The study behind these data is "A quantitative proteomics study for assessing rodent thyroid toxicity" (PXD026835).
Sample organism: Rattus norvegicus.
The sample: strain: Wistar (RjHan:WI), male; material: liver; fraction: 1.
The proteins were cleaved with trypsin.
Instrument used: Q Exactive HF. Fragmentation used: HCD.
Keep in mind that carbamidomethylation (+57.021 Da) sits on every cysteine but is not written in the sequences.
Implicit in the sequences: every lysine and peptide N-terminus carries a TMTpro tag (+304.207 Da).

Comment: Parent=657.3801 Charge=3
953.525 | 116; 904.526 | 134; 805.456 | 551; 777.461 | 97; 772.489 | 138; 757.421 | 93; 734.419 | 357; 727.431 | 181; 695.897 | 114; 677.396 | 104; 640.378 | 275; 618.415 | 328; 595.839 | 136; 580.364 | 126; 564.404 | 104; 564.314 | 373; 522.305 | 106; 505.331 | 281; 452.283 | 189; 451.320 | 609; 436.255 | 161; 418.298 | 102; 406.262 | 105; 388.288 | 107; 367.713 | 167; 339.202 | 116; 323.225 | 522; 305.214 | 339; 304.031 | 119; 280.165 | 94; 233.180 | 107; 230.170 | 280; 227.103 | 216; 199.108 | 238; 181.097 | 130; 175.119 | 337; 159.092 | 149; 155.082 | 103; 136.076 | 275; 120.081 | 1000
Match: MQLGAVLPEFEK (0.99)
Modifications: only the fixed ones
Chemical formula: C78[13C]14H150N16[15N]4O24S
Calculated monoisotopic mass: 1969.1204 Da
Error: -1.0 ppm
Intensity explained: 51%
Bond coverage: 10 of 11
Taxon: Rattus norvegicus
Order not fixed by the main ion series: P8-E9
Fragment annotation: 120.081 (F immonium) | 199.108 (int PE-CO) | 227.103 (int PE) | 305.214 (tag ion) | 436.255 (b1+) | 451.320 (y1+) | 564.314 (b2+) | 580.364 (y2+) | 677.396 (b3+) | 727.431 (y3+) | 734.419 (b4+) | 777.461 (a5+) | 805.456 (b5+) | 904.526 (b6+) | 953.525 (y5+)